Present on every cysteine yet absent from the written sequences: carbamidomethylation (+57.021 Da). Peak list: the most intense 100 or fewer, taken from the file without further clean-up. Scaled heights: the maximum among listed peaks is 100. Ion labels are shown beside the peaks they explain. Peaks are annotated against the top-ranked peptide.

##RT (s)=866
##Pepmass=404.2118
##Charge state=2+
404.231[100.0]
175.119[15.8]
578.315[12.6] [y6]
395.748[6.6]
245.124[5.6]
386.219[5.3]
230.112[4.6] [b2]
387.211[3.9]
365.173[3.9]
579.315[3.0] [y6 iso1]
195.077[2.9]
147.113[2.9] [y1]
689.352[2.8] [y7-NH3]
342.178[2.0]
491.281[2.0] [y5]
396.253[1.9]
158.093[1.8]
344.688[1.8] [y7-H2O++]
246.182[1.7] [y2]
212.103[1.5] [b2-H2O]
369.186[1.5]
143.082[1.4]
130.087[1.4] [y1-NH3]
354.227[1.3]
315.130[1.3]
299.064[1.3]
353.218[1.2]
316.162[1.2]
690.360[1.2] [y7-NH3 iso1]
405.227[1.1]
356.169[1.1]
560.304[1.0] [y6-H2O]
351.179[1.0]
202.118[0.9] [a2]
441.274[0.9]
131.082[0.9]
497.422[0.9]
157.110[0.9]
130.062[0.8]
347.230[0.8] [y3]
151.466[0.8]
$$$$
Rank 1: TQSGSTVK, 90%
Molecular formula: C32H58N10O14 | Theoretical neutral mass: 806.4134 Da | Precursor error: -5.4 ppm | Intensity explained: 19% | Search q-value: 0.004 | From protein: Protease 1 (P15636) | Position in protein: 304-311 | Protein's organism: Achromobacter lyticus | Precursor neutral mass: 806.409 Da | Order not fixed by the main ion series: T1-Q2, G4-S5

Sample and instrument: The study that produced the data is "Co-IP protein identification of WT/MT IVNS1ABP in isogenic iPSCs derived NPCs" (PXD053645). The analysed material came from Homo sapiens. The digestion used trypsin. The peptide ions were fragmented by HCD; the mass spectrometer was LTQ Orbitrap Elite.